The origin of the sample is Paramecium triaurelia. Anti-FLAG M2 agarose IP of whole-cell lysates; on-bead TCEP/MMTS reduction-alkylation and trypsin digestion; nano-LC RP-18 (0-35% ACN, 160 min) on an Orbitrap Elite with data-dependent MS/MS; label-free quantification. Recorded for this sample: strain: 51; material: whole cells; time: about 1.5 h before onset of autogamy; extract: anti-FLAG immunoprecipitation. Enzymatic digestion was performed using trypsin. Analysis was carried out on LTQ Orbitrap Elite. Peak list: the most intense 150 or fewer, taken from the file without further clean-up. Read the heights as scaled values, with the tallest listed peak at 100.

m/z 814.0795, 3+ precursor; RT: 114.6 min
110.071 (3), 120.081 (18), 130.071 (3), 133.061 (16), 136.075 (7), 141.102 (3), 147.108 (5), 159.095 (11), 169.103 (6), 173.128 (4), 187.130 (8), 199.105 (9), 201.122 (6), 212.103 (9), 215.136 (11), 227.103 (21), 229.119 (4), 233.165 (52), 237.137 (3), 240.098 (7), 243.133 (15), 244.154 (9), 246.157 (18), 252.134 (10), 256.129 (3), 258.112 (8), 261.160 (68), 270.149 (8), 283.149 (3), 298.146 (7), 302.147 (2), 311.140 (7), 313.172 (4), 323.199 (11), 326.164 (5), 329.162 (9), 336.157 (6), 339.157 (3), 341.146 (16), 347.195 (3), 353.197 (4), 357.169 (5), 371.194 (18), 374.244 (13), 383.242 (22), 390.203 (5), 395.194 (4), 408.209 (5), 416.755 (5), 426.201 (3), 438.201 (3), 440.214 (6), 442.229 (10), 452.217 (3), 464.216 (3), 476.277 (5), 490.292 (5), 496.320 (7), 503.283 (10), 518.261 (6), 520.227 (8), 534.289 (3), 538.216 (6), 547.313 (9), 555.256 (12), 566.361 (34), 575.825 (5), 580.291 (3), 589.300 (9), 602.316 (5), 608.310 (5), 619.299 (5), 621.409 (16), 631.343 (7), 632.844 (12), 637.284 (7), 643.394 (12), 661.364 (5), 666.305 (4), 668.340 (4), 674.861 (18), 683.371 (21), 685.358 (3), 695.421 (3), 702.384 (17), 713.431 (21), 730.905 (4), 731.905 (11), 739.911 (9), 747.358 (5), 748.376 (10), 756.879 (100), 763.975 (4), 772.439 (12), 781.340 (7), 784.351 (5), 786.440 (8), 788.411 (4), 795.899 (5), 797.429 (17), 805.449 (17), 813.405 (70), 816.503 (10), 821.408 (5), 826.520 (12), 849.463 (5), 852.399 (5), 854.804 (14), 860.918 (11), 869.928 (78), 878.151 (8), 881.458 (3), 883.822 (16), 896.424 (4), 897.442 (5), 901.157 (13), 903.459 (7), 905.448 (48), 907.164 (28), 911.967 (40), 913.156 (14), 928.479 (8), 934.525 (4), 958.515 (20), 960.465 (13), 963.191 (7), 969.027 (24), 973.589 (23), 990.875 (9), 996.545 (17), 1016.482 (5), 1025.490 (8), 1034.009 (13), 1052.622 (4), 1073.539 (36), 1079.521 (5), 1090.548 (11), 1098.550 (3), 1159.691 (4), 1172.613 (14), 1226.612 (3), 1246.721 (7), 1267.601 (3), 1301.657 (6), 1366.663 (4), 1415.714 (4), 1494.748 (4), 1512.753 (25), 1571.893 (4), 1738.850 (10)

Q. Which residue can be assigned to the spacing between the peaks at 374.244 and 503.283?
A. Here the gap is 129.039, a match for glutamate (E) with its residue mass of 129.043.

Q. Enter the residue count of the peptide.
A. The peptide has 20 residues.

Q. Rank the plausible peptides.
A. LFIEQAPEPNEVDWEFIHVK [confident, 99%]

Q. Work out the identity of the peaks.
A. y3 +HVK at 383.242; y4 +I at 496.320; y5 +F at 643.394; y6 +E at 772.439; y7 +W at 958.515; y8 +D at 1073.539; y9 +V at 1172.613; y10 +E at 1301.657; y11 +N at 1415.714; y12 +P at 1512.753; y12^2 at 756.879; y13^2 +E at 821.408; y14 +P at 1738.850; y14^2 at 869.928; y15^2 +A at 905.448; y17^2 +EQ at 1034.009; y18^2 +I at 1090.548; b2 +LF at 261.160; b3 +I at 374.244; b4 +E at 503.283; b5 +Q at 631.343; b6 +A at 702.384; b8 +PE at 928.479; y12-H2O at 1494.748; y12-NH3^2 at 748.376; y14-H2O^2 at 860.918; y16-H2O^2 at 960.465; y17-NH3^2 at 1025.490; b6-NH3 at 685.358; a2 at 233.165; int(EV-CO) at 201.122; int(PN) at 212.103; int(PE) at 227.103; int(EV) at 229.119; int(HV) at 237.137; int(IE) at 243.133; int(EPN) at 341.146; int(IEQ) at 371.194; int(FIE) at 390.203; int(APEP) at 395.194; int(EQAP) at 426.201; int(PEPN) at 438.201; int(PNEV) at 440.214; int(IEQA) at 442.229; int(FIEQ) at 518.261; imm(H) at 110.071; imm(F) at 120.081; imm(W) at 159.095

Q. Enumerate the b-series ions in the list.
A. b2, b3, b4, b5, b6 and b8.

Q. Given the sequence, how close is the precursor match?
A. +2.3 ppm, based on a calculated m/z of 814.0776.

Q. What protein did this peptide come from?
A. CSC1/OSCA1-like cytosolic domain-containing protein (POCTA_138.1.T0220379, A0A8S1T8Y5, Paramecium octaurelia), residues 423 to 442 (not unique: other genes encoding it, 4).

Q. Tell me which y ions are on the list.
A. y3, y4, y5, y6, y7, y8, y9, y10, y11, y12, y13, y14, y15, y17 and y18.